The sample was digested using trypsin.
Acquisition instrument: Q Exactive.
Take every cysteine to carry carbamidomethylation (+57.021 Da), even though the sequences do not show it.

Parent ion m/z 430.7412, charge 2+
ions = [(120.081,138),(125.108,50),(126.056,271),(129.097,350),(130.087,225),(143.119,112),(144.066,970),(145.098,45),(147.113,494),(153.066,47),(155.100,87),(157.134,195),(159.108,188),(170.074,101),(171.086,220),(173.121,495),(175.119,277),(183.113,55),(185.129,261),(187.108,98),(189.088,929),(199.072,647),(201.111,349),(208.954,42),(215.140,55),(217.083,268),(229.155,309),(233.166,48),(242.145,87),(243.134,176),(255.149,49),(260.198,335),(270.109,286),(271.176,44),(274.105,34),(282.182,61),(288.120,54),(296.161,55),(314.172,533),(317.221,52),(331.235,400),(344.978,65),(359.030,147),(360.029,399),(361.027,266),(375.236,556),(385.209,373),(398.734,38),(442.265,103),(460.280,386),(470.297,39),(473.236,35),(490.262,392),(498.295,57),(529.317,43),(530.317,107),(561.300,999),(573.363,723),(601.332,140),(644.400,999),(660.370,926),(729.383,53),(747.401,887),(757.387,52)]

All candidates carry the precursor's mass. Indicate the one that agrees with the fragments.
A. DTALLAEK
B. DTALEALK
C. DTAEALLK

B
b and y ion matches: 6 for A, 8 for B and 6 for C.

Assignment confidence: 0.99
Peaks accounted for: 130.087 (y1-NH3) | 147.113 (y1) | 189.088 (a2) | 199.072 (b2-H2O) | 217.083 (b2) | 260.198 (y2) | 270.109 (b3-H2O) | 288.120 (b3) | 296.161 (internal-ALE-H2O) | 314.172 (internal-ALE) | 331.235 (y3) | 385.209 (internal-ALEA) | 442.265 (y4-H2O) | 460.280 (y4) | 573.363 (y5) | 644.400 (y6)